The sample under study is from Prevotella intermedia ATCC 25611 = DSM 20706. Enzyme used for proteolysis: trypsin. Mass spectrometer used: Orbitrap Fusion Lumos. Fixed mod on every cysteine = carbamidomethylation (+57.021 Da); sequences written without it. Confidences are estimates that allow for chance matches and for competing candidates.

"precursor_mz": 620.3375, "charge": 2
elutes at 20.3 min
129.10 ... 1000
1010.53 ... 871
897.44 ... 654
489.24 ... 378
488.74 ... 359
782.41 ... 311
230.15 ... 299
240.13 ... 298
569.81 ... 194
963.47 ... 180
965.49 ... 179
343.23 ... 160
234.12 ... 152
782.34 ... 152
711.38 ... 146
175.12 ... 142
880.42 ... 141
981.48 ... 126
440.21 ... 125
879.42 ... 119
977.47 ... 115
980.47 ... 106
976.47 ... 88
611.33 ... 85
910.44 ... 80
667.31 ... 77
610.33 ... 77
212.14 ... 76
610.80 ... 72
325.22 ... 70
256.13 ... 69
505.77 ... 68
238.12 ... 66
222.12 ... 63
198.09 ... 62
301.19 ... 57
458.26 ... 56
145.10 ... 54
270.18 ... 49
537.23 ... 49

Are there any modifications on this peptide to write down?
The answer is no.

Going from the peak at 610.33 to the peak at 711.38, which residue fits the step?
The distance between the peaks is 101.05, which fits the residue mass of threonine (T), 101.05.

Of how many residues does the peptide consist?
11 residues in total.

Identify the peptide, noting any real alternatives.
#1 TKLDATSYGKR 99%

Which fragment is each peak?
175.12 [y1]; 610.33 [y5]; 711.38 [y6]; 782.41 [y7]; 897.44 [y8]; 1010.53 [y9]; 505.77 [y9(2+)]; 569.81 [y10(2+)]; 230.15 [b2]; 343.23 [b3]; 458.26 [b4]; 880.42 [y8-NH3]; 212.14 [b2-H2O]; 325.22 [b3-H2O]